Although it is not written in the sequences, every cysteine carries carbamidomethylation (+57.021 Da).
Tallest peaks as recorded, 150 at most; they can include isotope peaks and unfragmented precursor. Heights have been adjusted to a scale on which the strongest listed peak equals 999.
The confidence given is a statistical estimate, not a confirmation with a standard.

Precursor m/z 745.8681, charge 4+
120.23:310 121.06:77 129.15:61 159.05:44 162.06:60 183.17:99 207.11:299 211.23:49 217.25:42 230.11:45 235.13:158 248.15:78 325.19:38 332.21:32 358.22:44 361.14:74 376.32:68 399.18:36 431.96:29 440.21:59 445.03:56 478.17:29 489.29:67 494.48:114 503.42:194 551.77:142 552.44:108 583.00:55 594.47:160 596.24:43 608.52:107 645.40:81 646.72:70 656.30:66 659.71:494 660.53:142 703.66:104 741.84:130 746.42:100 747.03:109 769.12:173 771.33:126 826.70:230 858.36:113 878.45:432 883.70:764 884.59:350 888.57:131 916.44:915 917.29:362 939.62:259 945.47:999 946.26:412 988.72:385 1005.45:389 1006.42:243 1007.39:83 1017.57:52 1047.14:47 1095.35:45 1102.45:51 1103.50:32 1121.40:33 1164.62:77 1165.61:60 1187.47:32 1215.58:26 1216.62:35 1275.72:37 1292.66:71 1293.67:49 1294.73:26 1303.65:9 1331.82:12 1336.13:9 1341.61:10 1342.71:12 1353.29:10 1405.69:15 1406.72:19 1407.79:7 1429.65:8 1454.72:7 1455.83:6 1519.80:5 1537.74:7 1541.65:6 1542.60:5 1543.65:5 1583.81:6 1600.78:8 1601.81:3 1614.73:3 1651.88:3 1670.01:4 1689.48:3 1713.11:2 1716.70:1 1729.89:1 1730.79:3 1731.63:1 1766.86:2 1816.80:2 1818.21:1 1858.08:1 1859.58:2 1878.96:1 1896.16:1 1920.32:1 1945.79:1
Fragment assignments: [(120.23, "immonium F"), (129.15, "y1-H2O"), (159.05, "immonium W"), (207.11, "a2"), (217.25, "b2-H2O"), (230.11, "y2-H2O"), (235.13, "b2"), (248.15, "y2"), (332.21, "b3-H2O"), (358.22, "y3-H2O"), (376.32, "y3"), (445.03, "y8²⁺"), (489.29, "y4"), (494.48, "b8-H2O²⁺"), (503.42, "b8²⁺"), (551.77, "b9²⁺"), (583.00, "y10²⁺"), (608.52, "b10²⁺"), (645.40, "y6"), (659.71, "y17³⁺"), (703.66, "y12²⁺"), (769.12, "y13²⁺"), (826.70, "y14²⁺"), (883.70, "y15²⁺"), (888.57, "y8"), (916.44, "y23³⁺"), (945.47, "y24³⁺ or b24³⁺"), (988.72, "y17²⁺"), (1005.45, "b8"), (1006.42, "b8 isotope"), (1017.57, "y9"), (1047.14, "b17²⁺"), (1102.45, "b9"), (1103.50, "b9 isotope"), (1164.62, "y10"), (1165.61, "y10 isotope"), (1215.58, "b10"), (1275.72, "y11-NH3"), (1292.66, "y11"), (1293.67, "y11 isotope"), (1651.88, "y14"), (1816.80, "b15"), (1878.96, "y16")]
Peptide call: FSDTRPWDPLNDMIQFEKDGVIQTK (confidence 99%)
Bond coverage: 15 of 24 | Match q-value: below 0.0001 | Protein: Oxysterol-binding protein-related protein 8 (Osbpl8, B9EJ86)

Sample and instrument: The material is from Mus musculus. Conditions of this sample: strain: Swiss; material: brain synaptic membrane fraction; time: postnatal day 15; extract: immunoprecipitation, on-bead tryptic digest. Enzyme: trypsin. The peptide ions were fragmented by HCD; the mass spectrometer was Orbitrap Fusion Lumos. Fragment tolerance: 0.5 m/z.